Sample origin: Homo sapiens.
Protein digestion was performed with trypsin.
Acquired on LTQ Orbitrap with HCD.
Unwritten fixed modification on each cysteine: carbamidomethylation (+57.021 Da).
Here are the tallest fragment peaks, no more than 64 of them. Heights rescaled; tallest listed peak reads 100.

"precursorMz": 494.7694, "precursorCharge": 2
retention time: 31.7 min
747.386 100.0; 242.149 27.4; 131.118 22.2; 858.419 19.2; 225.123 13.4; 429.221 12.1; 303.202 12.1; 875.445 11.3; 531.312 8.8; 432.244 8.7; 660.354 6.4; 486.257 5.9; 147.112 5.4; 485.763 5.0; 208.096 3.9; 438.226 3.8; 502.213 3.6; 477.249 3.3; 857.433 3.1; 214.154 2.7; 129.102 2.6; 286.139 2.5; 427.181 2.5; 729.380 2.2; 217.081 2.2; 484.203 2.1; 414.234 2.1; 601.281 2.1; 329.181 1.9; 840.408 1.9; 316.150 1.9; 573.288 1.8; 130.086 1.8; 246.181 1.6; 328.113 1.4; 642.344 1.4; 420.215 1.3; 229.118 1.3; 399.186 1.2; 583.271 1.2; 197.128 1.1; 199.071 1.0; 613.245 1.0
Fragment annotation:
y1 147.11
y2 246.18
y3 303.20
y4 432.24
y5 531.31
y6 660.35
y7 747.39
y8 875.45
y8(2+) 438.23
b2 242.15
b3 329.18
y1-H2O 129.10
y1-NH3 130.09
y4-H2O 414.23
y6-H2O 642.34
y7-H2O 729.38
y8-H2O 857.43
y8-NH3 858.42
y8-H2O(2+) 429.22
b2-NH3 225.12
a2 214.15
parent-H2O(2+) 485.76
parent-NH3(2+) 486.26
int. SE-H2O 199.07
int. SE 217.08
int. EV 229.12
int. VEG 286.14
int. SEV 316.15
ID: LQSEVEGVK (99%)
PTMs: none
Error: +0.6 ppm
From protein: Vesicle-associated membrane protein 8 (VAMP8, Q9BV40)
Species: Homo sapiens
Cleavage: one end was not made by the enzyme